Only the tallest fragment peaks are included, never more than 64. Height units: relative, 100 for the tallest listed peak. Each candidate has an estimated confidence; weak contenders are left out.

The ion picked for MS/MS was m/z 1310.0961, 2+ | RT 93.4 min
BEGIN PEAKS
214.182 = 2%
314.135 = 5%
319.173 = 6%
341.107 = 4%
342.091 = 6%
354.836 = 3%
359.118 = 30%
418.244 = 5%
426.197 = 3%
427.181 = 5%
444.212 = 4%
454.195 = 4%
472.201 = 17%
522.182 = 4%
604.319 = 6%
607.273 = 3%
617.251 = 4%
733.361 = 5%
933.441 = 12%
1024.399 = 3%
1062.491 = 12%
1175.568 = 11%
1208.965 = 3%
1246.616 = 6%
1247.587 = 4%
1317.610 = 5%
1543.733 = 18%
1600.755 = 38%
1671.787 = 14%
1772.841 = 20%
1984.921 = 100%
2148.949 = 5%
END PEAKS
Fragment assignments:
  319.173 y3
  418.244 y4
  604.319 y5
  733.361 y6
  933.441 y8
  1062.491 y9
  1175.568 y10
  1246.616 y11
  1543.733 y14
  1600.755 y15
  1671.787 y16
  1772.841 y17
  1984.921 y19
  359.118 b3
  472.201 b4
  341.107 b3-18
  342.091 b3-17
  454.195 b4-18
  617.251 b5-18
  444.212 a4
  314.135 internal-PDT
Sequence: QDDLYPDTAGPEAALEAEEWVSGR (secure)
Chemical formula: C113H167N29O43
Precursor error: +0.1 ppm
Matched intensity: 89%
Protein match: Coronin-1B (CORO1B, Q9BR76)
Protein's organism: Homo sapiens
Precursor neutral mass: 2618.178 Da
Residues whose order the peaks leave open: Q1-D3, P6-D7, P11-A13, A17-E18, S22-R24

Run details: Organism of origin: Homo sapiens. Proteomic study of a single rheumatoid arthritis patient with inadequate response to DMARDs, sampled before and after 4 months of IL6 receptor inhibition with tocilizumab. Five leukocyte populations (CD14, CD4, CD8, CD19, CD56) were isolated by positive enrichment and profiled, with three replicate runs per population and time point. Sample conditions: clinical group: rheumatoid arthritis; material: CD14+ monocytes; treatment: tocilizumab; time: 4 months; method: LC-MS/MS Q Exactive. These are HCD spectra.